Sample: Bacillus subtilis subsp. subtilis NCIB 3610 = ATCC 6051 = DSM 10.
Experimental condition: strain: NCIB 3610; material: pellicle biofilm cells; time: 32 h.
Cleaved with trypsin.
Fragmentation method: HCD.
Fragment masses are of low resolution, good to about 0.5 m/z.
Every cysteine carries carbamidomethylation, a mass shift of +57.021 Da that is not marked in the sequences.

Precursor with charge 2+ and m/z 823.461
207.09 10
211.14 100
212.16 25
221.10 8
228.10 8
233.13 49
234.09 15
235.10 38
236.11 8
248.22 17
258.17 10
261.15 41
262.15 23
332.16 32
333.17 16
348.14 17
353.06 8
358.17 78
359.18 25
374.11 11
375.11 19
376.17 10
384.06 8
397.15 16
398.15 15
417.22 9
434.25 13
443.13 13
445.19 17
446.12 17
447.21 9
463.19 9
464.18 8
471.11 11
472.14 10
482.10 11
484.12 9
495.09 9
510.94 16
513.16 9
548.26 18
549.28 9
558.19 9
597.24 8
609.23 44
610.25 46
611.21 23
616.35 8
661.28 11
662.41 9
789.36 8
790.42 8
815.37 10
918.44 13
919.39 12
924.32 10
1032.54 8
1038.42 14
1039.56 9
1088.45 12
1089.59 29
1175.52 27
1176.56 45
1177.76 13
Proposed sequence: PLFLSGIEQLNSVTK - 99%
Molecular formula: C75H124N18O23
Cleavages seen: 10 of 14
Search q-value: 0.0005
Source protein: Uncharacterized HTH-type transcriptional regulator YmfC (ymfC, O31761)
Position in protein: 77-91
Taxon: Bacillus subtilis
Precursor neutral mass: 1644.907 Da
Interpreted peaks: y(2) (248.22), y(4) (434.25), y(5) (548.26), y(6) (661.28), y(7) (789.36), y(8) (918.44), y(10) (1088.45), y(11) (1175.52), b(2) (211.14), b(3) (358.17), b(5) (558.19), y(4)-17 (417.22), b(6)-18 (597.24), b(3) isotope (359.18)